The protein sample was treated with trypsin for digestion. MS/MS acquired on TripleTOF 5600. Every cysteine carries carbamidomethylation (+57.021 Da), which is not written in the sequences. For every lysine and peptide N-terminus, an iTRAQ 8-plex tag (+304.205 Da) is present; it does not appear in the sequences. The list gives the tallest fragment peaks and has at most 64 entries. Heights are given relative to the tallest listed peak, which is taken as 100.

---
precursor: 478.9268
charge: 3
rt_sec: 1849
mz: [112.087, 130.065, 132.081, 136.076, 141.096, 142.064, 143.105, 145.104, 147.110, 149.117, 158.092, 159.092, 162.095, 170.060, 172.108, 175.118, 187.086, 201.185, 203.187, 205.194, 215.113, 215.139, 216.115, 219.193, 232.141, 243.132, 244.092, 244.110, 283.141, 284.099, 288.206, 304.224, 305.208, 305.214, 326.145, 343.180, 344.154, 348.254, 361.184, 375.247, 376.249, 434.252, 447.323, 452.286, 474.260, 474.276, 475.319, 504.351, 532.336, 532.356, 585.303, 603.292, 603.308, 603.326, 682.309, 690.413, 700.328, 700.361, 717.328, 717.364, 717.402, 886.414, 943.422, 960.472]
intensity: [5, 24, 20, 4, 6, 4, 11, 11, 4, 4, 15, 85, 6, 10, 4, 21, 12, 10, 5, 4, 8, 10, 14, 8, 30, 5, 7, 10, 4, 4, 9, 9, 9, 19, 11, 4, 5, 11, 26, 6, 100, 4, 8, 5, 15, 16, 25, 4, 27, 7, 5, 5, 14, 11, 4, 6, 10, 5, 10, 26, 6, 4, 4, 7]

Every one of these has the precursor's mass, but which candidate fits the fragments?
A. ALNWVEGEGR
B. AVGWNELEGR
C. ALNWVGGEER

Option B: AVGWNELEGR. The matched b and y ions number 4 for A, 10 for B and 2 for C.

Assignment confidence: 99%
Annotation:
112.087 immonium R-17
158.092 y1-17
159.092 immonium W
175.118 y1
215.113 y2-17
215.139 internal EL-28
216.115 internal GW-28
232.141 y2
243.132 internal EL
244.092 internal NE
244.110 internal GW
305.214 whole tag
344.154 y3-17
348.254 a1
361.184 y3
376.249 b1
447.323 a2
474.260 y4
475.319 b2
504.351 a3
532.336 b3
585.303 y5-18
603.308 y5
700.328 y6-17
717.364 y6
886.414 y7-17
943.422 y8-17
960.472 y8